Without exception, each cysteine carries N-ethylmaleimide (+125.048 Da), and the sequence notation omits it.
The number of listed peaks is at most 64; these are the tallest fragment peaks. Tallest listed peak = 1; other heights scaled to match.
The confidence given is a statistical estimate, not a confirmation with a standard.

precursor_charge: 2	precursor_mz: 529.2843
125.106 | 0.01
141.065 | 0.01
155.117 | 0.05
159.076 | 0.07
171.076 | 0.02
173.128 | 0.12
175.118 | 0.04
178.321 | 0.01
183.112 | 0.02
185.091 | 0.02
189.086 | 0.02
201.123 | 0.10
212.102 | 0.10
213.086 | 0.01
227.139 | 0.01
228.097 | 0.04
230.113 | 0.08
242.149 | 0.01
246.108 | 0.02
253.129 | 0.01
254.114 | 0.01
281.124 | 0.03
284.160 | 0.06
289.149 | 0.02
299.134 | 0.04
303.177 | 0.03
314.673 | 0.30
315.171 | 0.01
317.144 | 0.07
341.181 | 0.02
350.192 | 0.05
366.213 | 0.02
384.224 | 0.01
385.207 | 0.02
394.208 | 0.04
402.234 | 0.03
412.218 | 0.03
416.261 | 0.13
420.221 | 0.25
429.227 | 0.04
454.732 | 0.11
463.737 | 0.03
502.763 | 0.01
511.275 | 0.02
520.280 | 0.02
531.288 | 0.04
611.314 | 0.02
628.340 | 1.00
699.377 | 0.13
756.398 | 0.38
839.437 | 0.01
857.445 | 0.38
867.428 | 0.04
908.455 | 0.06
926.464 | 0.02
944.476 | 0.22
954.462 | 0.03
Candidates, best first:
#1 LSTGAPDIQR 99%
PTMs: none
Elemental formula: C44H76N14O16
Calculated mass: 1056.5564 Da
Precursor mass error: -2.2 ppm
Intensity explained: 87%
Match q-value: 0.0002
Neutral mass: 1056.554 Da
Residues the ladder does not order: none
Marked peaks: 175.12 y1, 303.18 y2, 416.26 y3, 531.29 y4, 628.34 y5, 314.67 y5 2+, 699.38 y6, 350.19 y6 2+, 756.40 y7, 857.45 y8, 429.23 y8 2+, 944.48 y9, 201.12 b2, 611.31 y5-NH3, 839.44 y8-H2O, 420.22 y8-H2O 2+, 926.46 y9-H2O, 463.74 y9-H2O 2+, 183.11 b2-H2O, 284.16 b3-H2O, 341.18 b4-H2O, 412.22 b5-H2O, 173.13 a2, 520.28 prec-H2O 2+, 141.07 int(TG-H2O), 159.08 int(TG), 171.08 int(ST-H2O), 185.09 int(PD-CO), 189.09 int(ST), 212.10 int(TGA-H2O), 213.09 int(PD), 228.10 int(STG-H2O), 230.11 int(TGA), 242.15 int(IQ), 246.11 int(STG), 317.14 int(STGA)

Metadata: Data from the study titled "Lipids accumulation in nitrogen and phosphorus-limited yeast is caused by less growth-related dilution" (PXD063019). Organisms in this study: Yarrowia lipolytica and Rhodotorula toruloides. The sample: strain: IFO0880; material: cells; method: label-free data-dependent acquisition, Orbitrap Fusion Lumos. The protein sample was treated with trypsin for digestion. The method of fragmentation was HCD.